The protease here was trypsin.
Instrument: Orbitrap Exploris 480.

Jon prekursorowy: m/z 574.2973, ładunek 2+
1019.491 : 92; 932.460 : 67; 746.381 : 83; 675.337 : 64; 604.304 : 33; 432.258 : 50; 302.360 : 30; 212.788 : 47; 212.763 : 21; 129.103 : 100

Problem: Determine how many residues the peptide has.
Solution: Length: 11 residues.

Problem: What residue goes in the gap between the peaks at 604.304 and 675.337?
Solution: The peaks are 71.033 apart, matching alanine (A) with residue mass 71.037.

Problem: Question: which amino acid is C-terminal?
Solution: Arginine [R].

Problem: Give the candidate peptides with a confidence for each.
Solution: KSWAAGDAVSR
Certainty: near certain, 99%

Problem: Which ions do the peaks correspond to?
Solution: 432.258 is y4; 604.304 is y6; 675.337 is y7; 746.381 is y8; 932.460 is y9; 1019.491 is y10

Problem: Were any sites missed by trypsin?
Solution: Cleavage did not occur after K1; the total is 1.

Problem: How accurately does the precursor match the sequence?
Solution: Since the calculated m/z is 574.2964, the error works out to +1.6 ppm.

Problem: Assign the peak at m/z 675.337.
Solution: The peak at m/z 675.337 is the ion y7, which here means the last 7 residues (AGDAVSR), charge 1+.

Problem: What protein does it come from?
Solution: Probable 2-methylcitrate dehydratase (PDH1, Q12428), residues 249 to 259.